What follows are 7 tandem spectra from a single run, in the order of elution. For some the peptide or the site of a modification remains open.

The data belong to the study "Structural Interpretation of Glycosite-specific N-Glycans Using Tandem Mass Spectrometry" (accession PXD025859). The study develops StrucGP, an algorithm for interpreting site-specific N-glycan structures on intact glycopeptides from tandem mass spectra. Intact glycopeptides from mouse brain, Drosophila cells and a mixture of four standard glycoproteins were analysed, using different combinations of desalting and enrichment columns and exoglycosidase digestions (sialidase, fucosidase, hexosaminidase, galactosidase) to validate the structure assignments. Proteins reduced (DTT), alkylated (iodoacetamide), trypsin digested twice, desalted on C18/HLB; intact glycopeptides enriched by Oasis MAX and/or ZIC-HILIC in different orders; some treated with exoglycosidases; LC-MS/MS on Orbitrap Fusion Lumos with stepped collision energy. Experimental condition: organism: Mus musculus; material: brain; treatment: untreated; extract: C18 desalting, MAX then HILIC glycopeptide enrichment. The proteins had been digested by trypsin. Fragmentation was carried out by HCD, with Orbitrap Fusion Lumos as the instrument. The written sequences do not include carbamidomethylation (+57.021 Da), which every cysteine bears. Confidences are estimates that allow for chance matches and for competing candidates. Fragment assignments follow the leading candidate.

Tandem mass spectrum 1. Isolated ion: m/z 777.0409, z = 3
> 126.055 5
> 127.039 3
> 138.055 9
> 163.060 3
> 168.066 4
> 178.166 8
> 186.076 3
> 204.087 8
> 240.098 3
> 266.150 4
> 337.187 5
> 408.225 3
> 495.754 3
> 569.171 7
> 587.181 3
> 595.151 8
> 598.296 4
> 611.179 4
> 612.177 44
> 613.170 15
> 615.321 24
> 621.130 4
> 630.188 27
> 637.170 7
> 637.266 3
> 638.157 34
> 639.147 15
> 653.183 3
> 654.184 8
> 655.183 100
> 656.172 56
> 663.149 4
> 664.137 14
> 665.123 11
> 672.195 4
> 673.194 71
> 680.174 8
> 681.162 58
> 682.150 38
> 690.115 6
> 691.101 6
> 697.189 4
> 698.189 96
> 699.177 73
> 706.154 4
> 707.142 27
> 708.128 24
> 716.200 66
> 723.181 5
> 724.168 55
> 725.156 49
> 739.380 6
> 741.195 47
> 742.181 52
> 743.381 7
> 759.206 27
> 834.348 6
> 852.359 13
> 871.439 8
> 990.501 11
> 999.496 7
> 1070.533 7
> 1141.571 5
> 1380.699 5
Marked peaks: 739.38 = y15^2, 990.50 = y20^2, 852.36 = b8, 834.35 = b8-H2O
Best candidate: DFSQSSSLLNGGSGPGGDYKLSR
How sure: 0.25
Not ruled out: nothing close

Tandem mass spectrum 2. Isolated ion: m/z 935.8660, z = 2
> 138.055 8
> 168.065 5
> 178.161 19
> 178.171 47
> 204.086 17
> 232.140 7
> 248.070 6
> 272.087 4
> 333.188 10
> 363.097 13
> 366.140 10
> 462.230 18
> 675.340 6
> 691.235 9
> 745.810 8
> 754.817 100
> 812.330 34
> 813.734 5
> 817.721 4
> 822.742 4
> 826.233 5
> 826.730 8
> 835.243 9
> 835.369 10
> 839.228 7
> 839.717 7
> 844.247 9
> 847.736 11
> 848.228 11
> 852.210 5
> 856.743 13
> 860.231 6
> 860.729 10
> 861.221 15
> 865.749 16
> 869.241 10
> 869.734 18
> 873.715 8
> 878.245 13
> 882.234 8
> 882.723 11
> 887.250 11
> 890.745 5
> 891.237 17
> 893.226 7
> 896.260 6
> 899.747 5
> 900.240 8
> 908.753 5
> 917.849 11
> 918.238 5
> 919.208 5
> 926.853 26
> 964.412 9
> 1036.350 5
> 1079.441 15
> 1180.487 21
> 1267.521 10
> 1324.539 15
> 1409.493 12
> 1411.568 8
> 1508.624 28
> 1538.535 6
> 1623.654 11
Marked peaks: none
Best candidate: unassigned

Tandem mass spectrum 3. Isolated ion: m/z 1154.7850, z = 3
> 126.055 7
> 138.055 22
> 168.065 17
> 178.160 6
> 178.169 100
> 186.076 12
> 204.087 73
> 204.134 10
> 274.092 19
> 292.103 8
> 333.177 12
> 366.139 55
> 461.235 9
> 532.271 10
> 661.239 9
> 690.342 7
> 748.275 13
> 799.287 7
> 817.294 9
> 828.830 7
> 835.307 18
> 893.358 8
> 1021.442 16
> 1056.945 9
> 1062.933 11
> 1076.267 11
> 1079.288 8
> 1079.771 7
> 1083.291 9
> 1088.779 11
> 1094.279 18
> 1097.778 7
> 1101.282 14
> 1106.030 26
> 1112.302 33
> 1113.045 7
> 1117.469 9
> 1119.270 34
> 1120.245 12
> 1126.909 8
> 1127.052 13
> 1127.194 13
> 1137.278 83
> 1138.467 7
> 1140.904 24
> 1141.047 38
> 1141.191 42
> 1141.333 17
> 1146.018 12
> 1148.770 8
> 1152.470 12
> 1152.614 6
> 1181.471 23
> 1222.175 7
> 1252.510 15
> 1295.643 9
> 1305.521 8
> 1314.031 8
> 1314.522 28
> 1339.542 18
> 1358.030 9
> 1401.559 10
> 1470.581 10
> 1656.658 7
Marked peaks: 204.13 = y2 +GK, 333.18 = y3 +E, 461.24 = y4 +Q, 532.27 = y5 +A, 690.34 = y7 +GT, 1021.44 = y10 +SDE, 1181.47 = y11 +C, 1252.51 = y12 +A, 1339.54 = y13 +S, 1470.58 = y14 +M, 1656.66 = y16 +GE, 828.83 = y16^2, 1314.03 = y24^2, 661.24 = b8, 748.28 = b9 +S, 835.31 = b10 +S, 817.29 = b10-H2O, 1148.77 = prec-NH3^3, 1314.52 = y24^2 isotope
Best candidate: EGGGDSSASSPTEEEQEQGEMSACSDEGTAQEGK as its M+1 isotope
How sure: 0.65
Not ruled out: EGGGDSSASSPTEEEQEQ[Deamidated]GEMSACSDEGTAQEGK 0.10; EGGGDSSASSPTEEEQ[Deamidated]EQGEMSACSDEGTAQEGK 0.10
Organism: Mus musculus

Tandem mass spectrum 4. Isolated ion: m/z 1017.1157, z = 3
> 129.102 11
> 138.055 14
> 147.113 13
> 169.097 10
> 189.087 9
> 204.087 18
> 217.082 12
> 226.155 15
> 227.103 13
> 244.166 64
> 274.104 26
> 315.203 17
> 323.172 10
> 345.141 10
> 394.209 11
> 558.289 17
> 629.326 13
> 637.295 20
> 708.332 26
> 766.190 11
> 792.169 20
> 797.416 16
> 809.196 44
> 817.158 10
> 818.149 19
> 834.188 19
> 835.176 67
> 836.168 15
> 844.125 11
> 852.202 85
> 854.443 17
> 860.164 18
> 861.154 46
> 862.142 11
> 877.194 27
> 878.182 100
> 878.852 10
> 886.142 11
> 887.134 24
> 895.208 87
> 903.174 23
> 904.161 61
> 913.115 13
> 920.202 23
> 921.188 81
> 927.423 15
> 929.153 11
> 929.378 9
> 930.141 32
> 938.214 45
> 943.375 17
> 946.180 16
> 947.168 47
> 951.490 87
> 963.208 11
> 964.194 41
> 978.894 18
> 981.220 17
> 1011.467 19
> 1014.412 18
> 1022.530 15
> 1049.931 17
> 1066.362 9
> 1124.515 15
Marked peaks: 147.11 = y1 +K, 244.17 = y2 +P, 315.20 = y3 +A, 558.29 = y6 +GGE, 629.33 = y7 +A, 797.42 = y9 +PA, 854.44 = y10 +G, 951.49 = y11 +P, 1022.53 = y12 +A, 927.42 = y20^2, 1011.47 = y22^2 +PA, 1124.52 = y24^2 +PE, 217.08 = b2 +SE, 274.10 = b3 +G, 345.14 = b4 +A, 129.10 = y1-H2O, 226.16 = y2-H2O, 189.09 = a2, 323.17 = int(APGP), 394.21 = int(PGPAA)
Best candidate: SEGAAEEQPEPAPAPEQEAAAPGPAAGGEAPK + a calcium ion in place of two protons (+37.947 Da) (site open)
How sure: 0.40
Not ruled out: nothing close

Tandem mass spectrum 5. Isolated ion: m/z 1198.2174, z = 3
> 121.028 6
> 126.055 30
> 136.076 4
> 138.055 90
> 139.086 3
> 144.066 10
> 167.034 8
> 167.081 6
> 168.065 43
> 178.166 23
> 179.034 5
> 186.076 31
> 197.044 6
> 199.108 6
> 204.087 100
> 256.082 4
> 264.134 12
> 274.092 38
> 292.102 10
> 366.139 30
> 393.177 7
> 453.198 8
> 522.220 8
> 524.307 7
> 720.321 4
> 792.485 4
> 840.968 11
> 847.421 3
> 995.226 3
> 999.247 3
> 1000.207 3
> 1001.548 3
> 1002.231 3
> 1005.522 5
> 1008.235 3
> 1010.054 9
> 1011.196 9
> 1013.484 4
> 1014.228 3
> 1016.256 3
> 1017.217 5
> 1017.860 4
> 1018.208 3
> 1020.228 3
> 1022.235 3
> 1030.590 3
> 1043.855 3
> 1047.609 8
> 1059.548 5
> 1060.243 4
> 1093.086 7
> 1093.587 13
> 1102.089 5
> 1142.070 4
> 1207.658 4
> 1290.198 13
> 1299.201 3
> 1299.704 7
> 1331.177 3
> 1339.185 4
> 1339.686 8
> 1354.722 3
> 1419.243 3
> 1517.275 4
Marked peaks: 792.49 = y7, 1047.61 = y10 +PAS, 524.31 = y10^2, 840.97 = y16^2, 199.11 = b2 +TP, 1010.05 = y20-H3PO4^2, 1142.07 = y22-H3PO4^2, 1339.19 = y26-H3PO4^2, 720.32 = b7-H3PO4, 1339.69 = y26-H3PO4^2 isotope
Best candidate: TPS[Phospho]PPEEPSPLPS[Phospho]PTAS[Phospho]PNHTLAPASPAPVRPR
How sure: 0.20
Not ruled out: TPS[Phospho]PPEEPS[Phospho]PLPSPTAS[Phospho]PNHTLAPASPAPVRPR 0.20; TPS[Phospho]PPEEPSPLPS[Phospho]PT[Phospho]ASPNHTLAPASPAPVRPR 0.05; TPS[Phospho]PPEEPS[Phospho]PLPSPT[Phospho]ASPNHTLAPASPAPVRPR 0.05

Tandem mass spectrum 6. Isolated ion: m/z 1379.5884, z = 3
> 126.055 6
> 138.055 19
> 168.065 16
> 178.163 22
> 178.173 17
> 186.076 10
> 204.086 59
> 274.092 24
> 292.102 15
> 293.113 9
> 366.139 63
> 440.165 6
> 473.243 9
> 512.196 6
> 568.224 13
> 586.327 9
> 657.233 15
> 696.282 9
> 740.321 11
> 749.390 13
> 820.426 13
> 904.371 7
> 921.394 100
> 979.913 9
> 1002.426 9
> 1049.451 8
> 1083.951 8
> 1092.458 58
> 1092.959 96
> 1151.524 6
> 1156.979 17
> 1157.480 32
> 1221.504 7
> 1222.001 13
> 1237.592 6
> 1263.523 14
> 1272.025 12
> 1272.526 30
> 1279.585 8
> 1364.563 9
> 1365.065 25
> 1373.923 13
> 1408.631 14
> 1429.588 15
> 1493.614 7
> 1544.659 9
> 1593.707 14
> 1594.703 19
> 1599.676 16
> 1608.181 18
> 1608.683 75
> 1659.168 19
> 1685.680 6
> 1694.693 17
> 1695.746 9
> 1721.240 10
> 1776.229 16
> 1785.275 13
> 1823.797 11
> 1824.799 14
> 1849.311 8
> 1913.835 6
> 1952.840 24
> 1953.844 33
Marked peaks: 440.17 = y3 +EEY, 568.22 = y4 +Q, 696.28 = y5 +Q, 921.39 = y7 +PQ, 1049.45 = y8 +Q, 1429.59 = y11 +HDQ, 1092.46 = y18^2, 1156.98 = y19^2 +E, 1221.50 = y20^2 +E, 1272.03 = y21^2 +T, 1365.07 = y23^2 +GQ[Deamidated], 1493.61 = y25^2 +QE, 1659.17 = y28^2 +SDE, 1694.69 = y29^2 +A, 1776.23 = y30^2 +Y, 473.24 = b4, 586.33 = b5 +L, 749.39 = b6 +Y, 820.43 = b7 +A, 1151.52 = b10 +SDE, 1279.59 = b11 +Q, 1408.63 = b12 +E, 1594.70 = b14 +GQ[Deamidated], 1695.75 = b15 +T, 1824.80 = b16 +E, 1953.84 = b17 +E, 1544.66 = b27^2, 1608.68 = b28^2 +Q, 1721.24 = b30^2 +PQ, 1785.28 = b31^2 +Q, 1849.31 = b32^2 +Q, 1913.84 = b33^2 +E, 293.11 = y2-H2O, 904.37 = y7-NH3, 1083.95 = y18-NH3^2, 1263.52 = y21-NH3^2, 1685.68 = y29-H2O^2, 1599.68 = b28-H2O^2, 1373.92 = prec-NH3^3, 740.32 = int(PQQQEE), 1092.96 = y18^2 isotope, 1157.48 = y19^2 isotope, 1222.00 = y20^2 isotope, 1272.53 = y21^2 isotope
Best candidate: LMEVLYASDEQEGQ[Deamidated]TEEPEAEEQAHDQQPQQQEEY
How sure: 0.65
Not ruled out: LMEVLYASDEQEGQTEEPEAEEQ[Deamidated]AHDQQPQQQEEY 0.20
Organism: Mus musculus

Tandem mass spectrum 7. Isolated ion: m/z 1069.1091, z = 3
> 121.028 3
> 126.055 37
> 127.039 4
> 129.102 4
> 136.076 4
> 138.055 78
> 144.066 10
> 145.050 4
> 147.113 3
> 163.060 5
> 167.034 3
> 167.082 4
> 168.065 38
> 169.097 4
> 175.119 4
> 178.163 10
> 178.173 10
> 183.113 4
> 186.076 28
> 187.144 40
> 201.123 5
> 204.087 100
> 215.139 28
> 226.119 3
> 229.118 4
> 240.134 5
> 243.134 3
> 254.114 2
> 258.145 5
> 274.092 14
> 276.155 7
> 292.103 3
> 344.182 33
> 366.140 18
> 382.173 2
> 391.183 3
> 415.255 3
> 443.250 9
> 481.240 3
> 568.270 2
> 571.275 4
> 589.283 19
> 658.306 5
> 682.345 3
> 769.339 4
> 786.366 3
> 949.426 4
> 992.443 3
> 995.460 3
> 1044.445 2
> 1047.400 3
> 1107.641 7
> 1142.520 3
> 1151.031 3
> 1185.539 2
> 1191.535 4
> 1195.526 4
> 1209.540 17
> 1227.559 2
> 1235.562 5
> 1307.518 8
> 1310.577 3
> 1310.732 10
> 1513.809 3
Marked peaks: 147.11 = y1 +K, 276.16 = y2 +E, 391.18 = y3 +D, 589.28 = y5 +PT, 1047.40 = y8 +YQS[Phospho], 1307.52 = y10 +PY, 215.14 = b2 +TL, 344.18 = b3 +E, 443.25 = b4 +V, 129.10 = y1-H2O, 258.15 = y2-H2O, 571.28 = y5-H2O, 658.31 = y6-H3PO4, 786.37 = y7-H3PO4, 949.43 = y8-H3PO4, 1209.54 = y10-H3PO4, 187.14 = a2, 415.26 = a4, 366.14 = int(VVS[Phospho]), 136.08 = imm Y
Best candidate: TLEVVS[Phospho]PSQSVT[Phospho]GSAGHTPYYQS[Phospho]PTDEK
How sure: 0.90
Not ruled out: nothing close
Bond coverage: 9 of 27